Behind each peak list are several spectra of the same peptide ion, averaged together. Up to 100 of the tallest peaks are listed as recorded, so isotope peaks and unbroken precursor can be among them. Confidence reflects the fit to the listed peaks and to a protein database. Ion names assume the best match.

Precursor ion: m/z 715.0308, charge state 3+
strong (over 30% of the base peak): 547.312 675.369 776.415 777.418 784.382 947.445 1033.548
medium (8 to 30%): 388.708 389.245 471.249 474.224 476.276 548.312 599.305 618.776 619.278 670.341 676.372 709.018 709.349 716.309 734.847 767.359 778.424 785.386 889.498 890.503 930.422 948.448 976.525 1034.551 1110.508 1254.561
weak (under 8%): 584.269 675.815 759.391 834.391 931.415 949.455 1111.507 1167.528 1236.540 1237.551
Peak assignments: 389.245: y3; 476.276: y4; 547.312: y5; 675.369: y6; 776.415: y7; 388.708: y7++; 889.498: y8; 976.525: y9; 1033.548: y10; 471.249: b4; 599.305: b5; 670.341: b6; 784.382: b7; 947.445: b8; 474.224: b8++; 1110.508: b9; 1167.528: b10; 584.269: b10++; 1254.561: b11; 734.847: b13++; 834.391: b15++; 759.391: y7-NH3; 767.359: b7-NH3; 930.422: b8-NH3; 1236.540: b11-H2O; 618.776: b11-H2O++; 675.815: b12-NH3++; 709.018: parent-H2O+++; 548.312: y5 isotope; 619.278: b11-H2O++ isotope; 676.372: y6 isotope; 709.349: parent-H2O+++ isotope; 777.418: y7 isotope; 778.424: y7 2nd isotope; 785.386: b7 isotope; 890.503: y8 isotope; 931.415: b8-NH3 isotope; 948.448: b8 isotope; 949.455: b8 2nd isotope; 1034.551: y10 isotope; 1111.507: b9 isotope; 1237.551: b11-H2O isotope
Assignment: DKVQQANYYGSLTQASTIR
ID confidence: 0.99
Modifications: none
Elemental formula: C92H147N27O32
Theoretical neutral mass: 2142.0705 Da
Residues whose order the peaks leave open: D1-Q4, T17-R19

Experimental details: The sample originates from Zea mays. Peptides were fragmented with CID.